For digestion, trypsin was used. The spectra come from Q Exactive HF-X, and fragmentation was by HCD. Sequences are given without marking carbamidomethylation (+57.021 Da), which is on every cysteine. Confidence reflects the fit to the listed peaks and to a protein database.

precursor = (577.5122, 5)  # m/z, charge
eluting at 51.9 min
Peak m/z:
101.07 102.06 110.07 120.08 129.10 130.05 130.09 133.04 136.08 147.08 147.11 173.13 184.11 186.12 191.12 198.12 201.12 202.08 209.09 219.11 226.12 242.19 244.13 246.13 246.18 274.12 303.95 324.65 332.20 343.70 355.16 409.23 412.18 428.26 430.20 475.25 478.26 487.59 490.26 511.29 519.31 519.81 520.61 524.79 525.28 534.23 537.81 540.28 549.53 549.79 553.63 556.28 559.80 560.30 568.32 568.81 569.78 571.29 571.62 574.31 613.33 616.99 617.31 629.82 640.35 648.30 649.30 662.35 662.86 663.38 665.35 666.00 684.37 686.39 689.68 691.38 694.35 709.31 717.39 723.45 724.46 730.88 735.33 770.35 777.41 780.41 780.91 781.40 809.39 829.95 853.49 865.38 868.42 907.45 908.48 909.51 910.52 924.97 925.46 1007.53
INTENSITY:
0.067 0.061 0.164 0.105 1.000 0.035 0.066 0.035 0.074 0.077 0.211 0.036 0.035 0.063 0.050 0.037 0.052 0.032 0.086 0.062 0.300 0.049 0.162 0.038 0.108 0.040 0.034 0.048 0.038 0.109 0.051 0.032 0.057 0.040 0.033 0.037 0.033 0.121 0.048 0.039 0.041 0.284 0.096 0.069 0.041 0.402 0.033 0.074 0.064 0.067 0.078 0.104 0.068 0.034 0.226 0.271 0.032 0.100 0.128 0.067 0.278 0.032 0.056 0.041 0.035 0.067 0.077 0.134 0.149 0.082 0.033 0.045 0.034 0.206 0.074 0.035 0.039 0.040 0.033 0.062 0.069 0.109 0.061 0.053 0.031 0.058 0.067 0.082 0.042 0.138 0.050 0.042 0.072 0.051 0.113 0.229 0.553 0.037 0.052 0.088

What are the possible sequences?
RATVQGAQHVFQHVVPQEGKPVTNQK (almost certain, 98%)

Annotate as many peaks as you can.
  129.10 y1-H2O
  613.33 b6
  147.11 y1
  686.39 y6
  110.07 imm. H
  662.86 y12^2
  829.95 b15^2
  662.35 b12^2
  487.59 b13^3
  343.70 y6^2
  730.88 b13^2
  120.08 imm. F
  520.61 b14^3
  553.63 b15^3
  540.28 internal-PQEGK
  524.79 b10^2
  101.07 imm. Q
  780.91 b14^2 13C
  130.09 y1-NH3
  102.06 imm. E
  780.41 b14^2
  412.18 internal-PQEG
  355.16 internal-PQE
  853.49 y8-H2O
  490.26 y4
  428.26 b4
  475.25 b9^2
  691.38 y18^3
  684.37 b7
  409.23 y11^3

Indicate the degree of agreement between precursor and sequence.
Error in ppm: -0.6 (calculated m/z 577.5125).